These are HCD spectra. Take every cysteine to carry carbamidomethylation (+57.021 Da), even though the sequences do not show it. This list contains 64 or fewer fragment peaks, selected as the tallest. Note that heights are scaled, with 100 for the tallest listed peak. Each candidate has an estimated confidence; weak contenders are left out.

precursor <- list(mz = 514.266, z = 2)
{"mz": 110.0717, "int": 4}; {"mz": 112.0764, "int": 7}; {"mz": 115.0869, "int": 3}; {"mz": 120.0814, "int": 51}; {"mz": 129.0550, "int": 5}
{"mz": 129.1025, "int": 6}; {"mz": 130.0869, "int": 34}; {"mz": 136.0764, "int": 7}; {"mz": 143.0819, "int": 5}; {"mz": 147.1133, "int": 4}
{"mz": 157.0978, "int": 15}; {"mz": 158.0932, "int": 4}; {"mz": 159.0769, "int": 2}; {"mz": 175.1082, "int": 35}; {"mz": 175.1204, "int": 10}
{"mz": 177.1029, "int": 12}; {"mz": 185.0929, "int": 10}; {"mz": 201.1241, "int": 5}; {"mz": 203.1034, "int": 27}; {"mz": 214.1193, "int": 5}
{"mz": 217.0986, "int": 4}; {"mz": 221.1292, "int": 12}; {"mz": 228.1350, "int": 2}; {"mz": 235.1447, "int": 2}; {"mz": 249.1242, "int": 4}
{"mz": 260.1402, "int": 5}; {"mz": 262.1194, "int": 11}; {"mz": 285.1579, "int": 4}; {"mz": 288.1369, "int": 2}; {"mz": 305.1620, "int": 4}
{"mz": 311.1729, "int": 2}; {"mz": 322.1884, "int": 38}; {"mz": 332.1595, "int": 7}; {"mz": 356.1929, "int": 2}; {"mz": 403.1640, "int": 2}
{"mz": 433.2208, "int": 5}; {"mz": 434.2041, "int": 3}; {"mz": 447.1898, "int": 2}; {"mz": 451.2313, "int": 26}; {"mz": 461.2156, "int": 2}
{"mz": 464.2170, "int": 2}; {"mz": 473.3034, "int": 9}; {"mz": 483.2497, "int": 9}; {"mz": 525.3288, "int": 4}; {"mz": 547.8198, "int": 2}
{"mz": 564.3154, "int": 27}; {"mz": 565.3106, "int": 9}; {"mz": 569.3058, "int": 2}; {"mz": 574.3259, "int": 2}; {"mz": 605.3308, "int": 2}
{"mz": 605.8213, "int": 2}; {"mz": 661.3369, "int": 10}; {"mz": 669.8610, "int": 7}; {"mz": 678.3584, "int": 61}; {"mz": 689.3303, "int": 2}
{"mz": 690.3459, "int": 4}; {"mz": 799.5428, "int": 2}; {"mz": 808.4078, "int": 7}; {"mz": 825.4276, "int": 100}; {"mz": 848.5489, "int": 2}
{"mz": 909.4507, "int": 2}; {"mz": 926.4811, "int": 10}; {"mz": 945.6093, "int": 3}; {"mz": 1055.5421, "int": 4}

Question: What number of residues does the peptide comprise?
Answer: The peptide has 8 residues.

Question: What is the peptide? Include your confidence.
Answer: TTFNIEFR (secure)

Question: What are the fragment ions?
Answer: 175.1204 y1, 322.1884 y2, 451.2313 y3, 564.3154 y4, 678.3584 y5, 825.4276 y6, 926.4811 y7, 203.1034 b2, 464.2170 b4, 158.0932 y1-NH3, 305.1620 y2-NH3, 433.2208 y3-H2O, 434.2041 y3-NH3, 661.3369 y5-NH3, 808.4078 y6-NH3, 909.4507 y7-NH3, 185.0929 b2-H2O, 332.1595 b3-H2O, 447.1898 b4-NH3, 175.1082 a2, 221.1292 internal TF-CO, 228.1350 internal NI, 249.1242 internal TF, 262.1194 internal FN, 120.0814 imm(F)

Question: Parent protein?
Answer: D(2) dopamine receptor (DRD2, P14416), residues 427 to 434 (shared; other genes: 1).

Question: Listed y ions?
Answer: y1, y2, y3, y4, y5, y6 and y7.